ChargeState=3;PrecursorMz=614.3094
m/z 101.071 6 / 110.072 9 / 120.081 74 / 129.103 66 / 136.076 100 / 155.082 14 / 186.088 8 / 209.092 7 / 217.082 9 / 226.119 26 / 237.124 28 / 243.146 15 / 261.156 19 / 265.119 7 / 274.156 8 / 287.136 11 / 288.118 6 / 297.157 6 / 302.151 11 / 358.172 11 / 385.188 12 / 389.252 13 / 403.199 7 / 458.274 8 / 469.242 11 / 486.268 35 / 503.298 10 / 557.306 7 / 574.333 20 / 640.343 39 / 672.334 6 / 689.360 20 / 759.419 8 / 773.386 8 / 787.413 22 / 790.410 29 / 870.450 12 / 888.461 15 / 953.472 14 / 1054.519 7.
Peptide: KTGQAPGFTYTDANKNK 99%
Matched intensity: 95%
Bonds covered: 10 of 16
From protein: Cytochrome c (CYCS, P00004)
Protein positions: 40-56
Taxon: Equus caballus
Precursor neutral mass: 1839.906 Da
Fragment ions:
Imm-Q	101.07
Imm-F	120.08
y1-H2O	129.10
Imm-Y	136.08
internal-PG	155.08
internal-GQ	186.09
internal-TD	217.08
internal-APG	226.12
internal-TY-CO	237.12
y2-H2O	243.15
y2	261.16
internal-TY	265.12
internal-TGQ	287.14
internal-TDA	288.12
internal-QAP	297.16
internal-PGF	302.15
internal-TGQA	358.17
y3	389.25
internal-PGFT	403.20
a5	458.27
b5-NH3	469.24
b5	486.27
y4	503.30
y5-NH3	557.31
y5	574.33
b7	640.34
y6-NH3	672.33
y6	689.36
a8	759.42
y7-NH3	773.39
b8	787.41
y7	790.41
b9-H2O	870.45
b9	888.46
y8	953.47
y9	1054.52

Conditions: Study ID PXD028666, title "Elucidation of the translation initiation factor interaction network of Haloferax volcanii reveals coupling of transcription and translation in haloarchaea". Material from Haloferax volcanii was analysed. Sample details: material: cytoplasmic extract, nickel affinity eluate; extract: His6-tag co-affinity isolation, tryptic digest. Cleavage enzyme: trypsin. The peptide ions were fragmented by HCD; the mass spectrometer was LTQ Orbitrap Velos.